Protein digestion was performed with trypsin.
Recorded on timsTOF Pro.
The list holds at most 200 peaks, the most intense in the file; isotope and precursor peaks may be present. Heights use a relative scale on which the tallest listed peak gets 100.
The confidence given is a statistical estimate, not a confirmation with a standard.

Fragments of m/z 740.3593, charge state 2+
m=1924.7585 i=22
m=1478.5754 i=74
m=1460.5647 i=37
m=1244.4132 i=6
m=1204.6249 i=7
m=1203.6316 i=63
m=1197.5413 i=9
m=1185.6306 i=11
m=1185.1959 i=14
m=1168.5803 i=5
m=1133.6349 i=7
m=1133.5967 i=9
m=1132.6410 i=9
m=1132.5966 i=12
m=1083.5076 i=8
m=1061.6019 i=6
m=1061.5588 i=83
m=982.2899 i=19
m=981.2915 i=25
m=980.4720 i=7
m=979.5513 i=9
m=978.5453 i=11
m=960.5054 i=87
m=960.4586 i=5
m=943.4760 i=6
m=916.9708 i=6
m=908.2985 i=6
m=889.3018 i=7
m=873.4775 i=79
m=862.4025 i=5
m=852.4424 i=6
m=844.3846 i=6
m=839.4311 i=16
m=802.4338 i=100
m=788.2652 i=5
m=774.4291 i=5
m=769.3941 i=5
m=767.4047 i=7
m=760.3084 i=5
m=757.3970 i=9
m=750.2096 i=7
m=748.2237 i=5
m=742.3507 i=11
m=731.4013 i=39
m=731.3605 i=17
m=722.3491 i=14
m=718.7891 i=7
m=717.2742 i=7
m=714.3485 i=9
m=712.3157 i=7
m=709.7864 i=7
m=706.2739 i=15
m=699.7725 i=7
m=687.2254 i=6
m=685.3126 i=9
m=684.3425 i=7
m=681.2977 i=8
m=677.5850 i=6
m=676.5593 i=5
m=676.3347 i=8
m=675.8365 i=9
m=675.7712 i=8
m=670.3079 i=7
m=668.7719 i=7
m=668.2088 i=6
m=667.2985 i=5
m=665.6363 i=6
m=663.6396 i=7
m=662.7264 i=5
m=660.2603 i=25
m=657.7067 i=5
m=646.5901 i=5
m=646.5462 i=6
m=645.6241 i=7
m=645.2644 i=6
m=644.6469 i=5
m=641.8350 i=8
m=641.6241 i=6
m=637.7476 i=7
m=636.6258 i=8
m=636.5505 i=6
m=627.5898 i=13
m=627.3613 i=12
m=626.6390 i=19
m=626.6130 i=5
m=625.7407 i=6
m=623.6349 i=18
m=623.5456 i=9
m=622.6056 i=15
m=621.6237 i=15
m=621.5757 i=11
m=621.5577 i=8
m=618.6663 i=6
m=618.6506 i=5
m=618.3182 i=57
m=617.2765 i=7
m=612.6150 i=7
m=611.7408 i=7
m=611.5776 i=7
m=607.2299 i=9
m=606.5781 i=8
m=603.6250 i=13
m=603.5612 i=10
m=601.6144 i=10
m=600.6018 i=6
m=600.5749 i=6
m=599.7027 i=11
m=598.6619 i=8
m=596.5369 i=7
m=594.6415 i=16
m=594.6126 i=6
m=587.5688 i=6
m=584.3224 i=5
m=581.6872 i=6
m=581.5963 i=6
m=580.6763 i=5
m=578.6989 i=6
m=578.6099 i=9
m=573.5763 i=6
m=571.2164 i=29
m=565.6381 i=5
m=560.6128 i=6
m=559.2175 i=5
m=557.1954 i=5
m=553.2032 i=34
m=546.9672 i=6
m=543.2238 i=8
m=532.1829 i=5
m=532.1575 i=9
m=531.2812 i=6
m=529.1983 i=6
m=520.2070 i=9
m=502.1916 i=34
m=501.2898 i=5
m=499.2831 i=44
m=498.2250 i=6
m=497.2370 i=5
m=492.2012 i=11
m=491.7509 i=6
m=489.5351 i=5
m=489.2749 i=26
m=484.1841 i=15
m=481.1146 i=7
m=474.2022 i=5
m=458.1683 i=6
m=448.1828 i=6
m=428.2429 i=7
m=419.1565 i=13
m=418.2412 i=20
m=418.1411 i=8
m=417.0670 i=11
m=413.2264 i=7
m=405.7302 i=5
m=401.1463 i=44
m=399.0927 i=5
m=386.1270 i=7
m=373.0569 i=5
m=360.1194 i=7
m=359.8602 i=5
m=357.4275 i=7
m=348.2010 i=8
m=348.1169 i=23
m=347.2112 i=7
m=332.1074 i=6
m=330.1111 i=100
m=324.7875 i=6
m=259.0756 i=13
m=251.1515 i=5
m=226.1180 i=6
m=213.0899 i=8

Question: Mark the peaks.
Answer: 418.2412: y4; 489.2749: y5; 618.3182: y6; 731.4013: y7; 802.4338: y8; 873.4775: y9; 960.5054: y10; 1061.5588: y11; 531.2812: y11^2; 1132.5966: y12; 1203.6316: y13; 675.8365: y14^2; 348.1169: b3; 419.1565: b4; 520.2070: b5; 607.2299: b6; 862.4025: b9; 428.2429: y9-H2O^2; 943.4760: y10-NH3; 1185.6306: y13-H2O; 259.0756: b2-H2O; 330.1111: b3-H2O; 401.1463: b4-H2O; 502.1916: b5-H2O; 660.2603: b7-H2O; 685.3126: b8-CH4SO; 844.3846: b9-H2O; 731.3605: prec-H2O^2; 676.3347: y14^2 M+1; 1133.5967: y12 M+1; 1204.6249: y13 M+1

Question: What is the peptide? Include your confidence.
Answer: EM(+15.99)AATSAAIEAATAR 99%

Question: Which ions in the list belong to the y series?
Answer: y4, y5, y6, y7, y8, y9, y10, y11, y12, y13 and y14.

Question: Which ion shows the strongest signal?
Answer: m/z 330.1111 is due to b3-H2O, that is, the first 3 residues (EMA), charge 1+ after loss of water.

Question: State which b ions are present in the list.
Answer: b3, b4, b5, b6 and b9.